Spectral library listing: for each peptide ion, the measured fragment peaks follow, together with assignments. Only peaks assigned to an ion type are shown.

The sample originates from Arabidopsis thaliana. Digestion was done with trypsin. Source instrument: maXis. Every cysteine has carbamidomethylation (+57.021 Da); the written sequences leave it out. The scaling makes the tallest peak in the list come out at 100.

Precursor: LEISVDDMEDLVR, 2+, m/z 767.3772
(215.138,10) <a2+>
(243.134,55) <b2+>
(387.273,9) <y3+>
(425.239,17) <b4-H2O+>
(443.250,10) <b4+>
(502.295,10) <y4+>
(524.303,6) <b5-H2O+>
(631.342,14) <y5+>
(646.314,7) <y11++>
(758.365,7) <prec-H2O++>
(762.380,26) <y6+>
(877.417,26) <y7+>
(992.436,71) <y8+>
(1091.504,36) <y9+>
(1160.518,11) <y10-H2O+>
(1178.538,100) <y10+>
(1291.621,47) <y11+>
ID confidence: confident

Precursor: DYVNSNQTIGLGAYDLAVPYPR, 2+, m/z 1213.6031
(272.173,7) <y2+>
(532.288,100) <y4+>
(579.240,2) <b5+>
(631.355,24) <y5+>
(702.396,13) <y6+>
(804.314,2) <b7-NH3+>
(815.471,2) <y7+>
(821.342,8) <b7+>
(905.378,2) <b8-NH3+>
(922.394,3) <b8+>
(930.505,4) <y8+>
(1017.464,14) <b9-H2O+>
(1025.020,4) <y19++>
(1035.475,25) <b9+>
(1074.477,2) <b10-H2O+>
(1092.496,5) <b10+>
(1093.559,3) <y9+>
(1188.564,3) <b11-NH3+>
(1204.601,3) <prec-H2O++>
(1205.079,21) <prec-NH3++>
(1221.635,8) <y11+>
(1334.704,3) <y12+>
(1391.733,30) <y13+>
(1496.708,4) <b14+>
(1504.821,8) <y14+>
(1605.868,5) <y15+>
(1611.730,4) <b15+>
(1724.811,5) <b16+>
(1777.827,3) <b17-H2O+>
(1795.860,8) <b17+>
(1876.890,5) <b18-H2O+>
(1894.917,34) <b18+>
ID confidence: confident